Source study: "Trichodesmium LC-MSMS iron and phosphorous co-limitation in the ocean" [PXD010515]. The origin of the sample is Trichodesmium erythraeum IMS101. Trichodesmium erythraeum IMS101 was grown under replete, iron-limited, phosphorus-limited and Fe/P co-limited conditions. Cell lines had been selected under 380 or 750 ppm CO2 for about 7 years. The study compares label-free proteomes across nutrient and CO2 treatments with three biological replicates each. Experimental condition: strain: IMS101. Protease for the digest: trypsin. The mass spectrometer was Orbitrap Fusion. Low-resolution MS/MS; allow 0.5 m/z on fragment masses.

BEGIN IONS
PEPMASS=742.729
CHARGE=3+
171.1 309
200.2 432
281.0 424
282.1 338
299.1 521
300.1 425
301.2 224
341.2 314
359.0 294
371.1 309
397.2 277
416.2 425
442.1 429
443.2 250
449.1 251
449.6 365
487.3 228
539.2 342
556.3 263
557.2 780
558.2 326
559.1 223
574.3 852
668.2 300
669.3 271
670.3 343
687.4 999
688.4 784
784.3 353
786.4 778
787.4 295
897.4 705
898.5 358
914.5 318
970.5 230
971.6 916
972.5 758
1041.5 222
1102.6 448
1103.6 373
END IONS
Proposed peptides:
1. QVPC(cam)LADINIMGQVLSALGAR	98%
PTMs: carbamidomethylation on C4
Elemental formula: C95H164N28O29S2
Theoretical neutral mass: 2225.1660 Da
Intensity explained: 45%
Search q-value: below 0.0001
Neutral mass: 2225.165 Da
Fragment ions: 200.2 (a2); 416.2 (y4); 487.3 (y5); 556.3 (y6-H2O); 574.3 (y6); 687.4 (y7); 784.3 (b7); 786.4 (y8); 787.4 (y8 isotope); 897.4 (b8); 898.5 (b8 isotope); 914.5 (y9); 971.6 (y10); 1102.6 (y11); 1103.6 (y11 isotope)